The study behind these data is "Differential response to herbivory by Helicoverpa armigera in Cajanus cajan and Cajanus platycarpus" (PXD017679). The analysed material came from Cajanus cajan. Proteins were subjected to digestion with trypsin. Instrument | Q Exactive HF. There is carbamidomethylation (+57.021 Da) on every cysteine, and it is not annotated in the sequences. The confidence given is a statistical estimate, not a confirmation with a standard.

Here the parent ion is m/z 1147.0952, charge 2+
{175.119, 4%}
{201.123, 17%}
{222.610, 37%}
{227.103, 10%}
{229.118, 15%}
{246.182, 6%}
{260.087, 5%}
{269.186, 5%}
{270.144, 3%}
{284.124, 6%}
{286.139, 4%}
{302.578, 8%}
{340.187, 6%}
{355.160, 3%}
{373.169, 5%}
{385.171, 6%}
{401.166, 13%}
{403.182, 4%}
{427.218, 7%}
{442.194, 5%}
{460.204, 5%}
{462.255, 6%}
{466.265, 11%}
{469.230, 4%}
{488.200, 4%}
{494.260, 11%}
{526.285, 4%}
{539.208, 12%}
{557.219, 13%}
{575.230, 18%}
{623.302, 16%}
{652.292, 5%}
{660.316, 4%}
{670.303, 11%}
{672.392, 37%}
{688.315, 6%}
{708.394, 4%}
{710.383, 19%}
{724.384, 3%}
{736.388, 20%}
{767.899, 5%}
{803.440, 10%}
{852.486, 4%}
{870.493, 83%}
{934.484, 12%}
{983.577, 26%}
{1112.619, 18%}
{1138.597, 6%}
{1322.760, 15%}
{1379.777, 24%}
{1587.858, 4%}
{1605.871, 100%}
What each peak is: a(2) = 201.123 | int PE = 227.103 | b(2) = 229.118 | y(2) = 246.182 | int GDS = 260.087 | int PEG = 284.124 | b(3) = 286.139 | int LPE = 340.187 | a(4) = 373.169 | b(4) = 401.166 | int DSSL = 403.182 | int SLPE = 427.218 | a(5) = 460.204 | y(4) = 462.255 | b(5) = 488.200 | int PEGPI = 494.260 | int PLSEV = 526.285 | b(6)-H2O = 557.219 | b(6) = 575.230 | int PEGPIE = 623.302 | a(7) = 660.316 | b(7)-H2O = 670.303 | y(6) = 672.392 | b(7) = 688.315 | y(15)^2+ = 803.440 | y(8)-H2O = 852.486 | y(8) = 870.493 | y(9) = 983.577 | y(10) = 1112.619 | y(12) = 1322.760 | y(13) = 1379.777 | y(15)-H2O = 1587.858 | y(15) = 1605.871
Likeliest peptide: DIGDSSLPEGPIELPTPLSEVK - 0.99
Mods: none
Chemical formula: C101H165N23O37
Calculated mass: 2292.1737 Da
Bonds covered: 14 of 21
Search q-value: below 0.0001
Protein match: Glycylpeptide N-tetradecanoyltransferase (KK1_018214, A0A151T9C6)
Protein positions: 61-82
Order not shown by the fragments: D1-I2, P8-E9, P11-I12, P15-T16, P17-L18, S19-E20, V21-K22